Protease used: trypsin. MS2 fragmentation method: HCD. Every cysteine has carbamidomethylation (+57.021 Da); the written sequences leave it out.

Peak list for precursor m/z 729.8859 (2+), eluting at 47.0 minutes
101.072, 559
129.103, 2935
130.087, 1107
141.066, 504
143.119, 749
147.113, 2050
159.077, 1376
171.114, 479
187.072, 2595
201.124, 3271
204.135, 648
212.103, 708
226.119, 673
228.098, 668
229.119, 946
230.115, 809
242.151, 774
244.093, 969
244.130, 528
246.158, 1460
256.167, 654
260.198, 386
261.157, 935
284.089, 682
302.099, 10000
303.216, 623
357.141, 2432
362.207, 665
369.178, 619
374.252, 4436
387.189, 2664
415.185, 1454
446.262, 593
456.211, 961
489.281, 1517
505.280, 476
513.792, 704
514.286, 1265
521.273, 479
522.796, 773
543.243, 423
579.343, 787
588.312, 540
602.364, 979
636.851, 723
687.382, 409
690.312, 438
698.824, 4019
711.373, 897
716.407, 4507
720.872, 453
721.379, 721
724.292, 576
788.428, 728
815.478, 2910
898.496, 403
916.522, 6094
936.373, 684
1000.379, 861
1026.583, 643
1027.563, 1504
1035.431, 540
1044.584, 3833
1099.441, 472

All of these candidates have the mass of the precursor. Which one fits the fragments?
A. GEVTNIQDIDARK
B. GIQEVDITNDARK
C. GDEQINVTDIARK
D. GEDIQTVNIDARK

The answer is D, GEDIQTVNIDARK. Matched b and y ions per candidate: 8 for A, 5 for B, 8 for C and 16 for D.

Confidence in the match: 99%
Fragment matches: 101.072 imm. Q, 129.103 y1-H2O, 130.087 y1-NH3, 147.113 y1, 159.077 a2, 187.072 b2, 201.124 internal-TV, 212.103 internal-QT-H2O, 229.119 internal-DI, 230.115 internal-QT, 242.151 internal-IQ, 284.089 b3-H2O, 302.099 b3, 303.216 y2, 374.252 y3, 387.189 a4, 415.185 b4, 489.281 y4, 513.792 y9-H2O^2, 514.286 y9-NH3^2, 522.796 y9^2, 543.243 b5, 579.343 y10^2, 602.364 y5, 636.851 y11^2, 716.407 y6, 720.872 prec-H2O^2, 721.379 prec-H2O^2 13C, 815.478 y7, 916.522 y8, 1026.583 y9-H2O, 1027.563 y9-NH3, 1044.584 y9